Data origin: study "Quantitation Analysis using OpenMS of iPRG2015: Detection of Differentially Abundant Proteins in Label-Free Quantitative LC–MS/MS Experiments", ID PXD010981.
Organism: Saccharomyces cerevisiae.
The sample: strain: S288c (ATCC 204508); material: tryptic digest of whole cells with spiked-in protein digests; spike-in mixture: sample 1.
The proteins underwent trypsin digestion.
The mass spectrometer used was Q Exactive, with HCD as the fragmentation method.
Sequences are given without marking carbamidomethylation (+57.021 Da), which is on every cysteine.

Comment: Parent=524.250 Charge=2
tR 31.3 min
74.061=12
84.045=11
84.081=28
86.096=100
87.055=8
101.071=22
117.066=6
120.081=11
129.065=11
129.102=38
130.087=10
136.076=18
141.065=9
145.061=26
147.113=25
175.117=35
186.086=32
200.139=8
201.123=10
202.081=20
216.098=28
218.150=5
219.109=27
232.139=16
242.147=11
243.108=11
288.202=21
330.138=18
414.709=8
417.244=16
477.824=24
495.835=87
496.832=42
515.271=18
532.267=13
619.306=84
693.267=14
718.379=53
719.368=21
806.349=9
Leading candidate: AGLINDDSDK - fairly confident
Modifications: none
Elemental formula: C42H70N12O19
Calculated mass: 1046.4880 Da
Protein: 27S pre-rRNA (guanosine(2922)-2'-O)-methyltransferase (SPB1, P25582)
Protein positions: 758-767
Order taken from the database: A1-G2, N5-D9
Annotation: K-NH3 immonium (84.081); L/I immonium (86.096); N immonium (87.055); a2 (101.071); b2 (129.065); y1-H2O (129.102); y1-NH3 (130.087); y1 (147.113); b3 (242.147); y6 (693.267); y7 (806.349)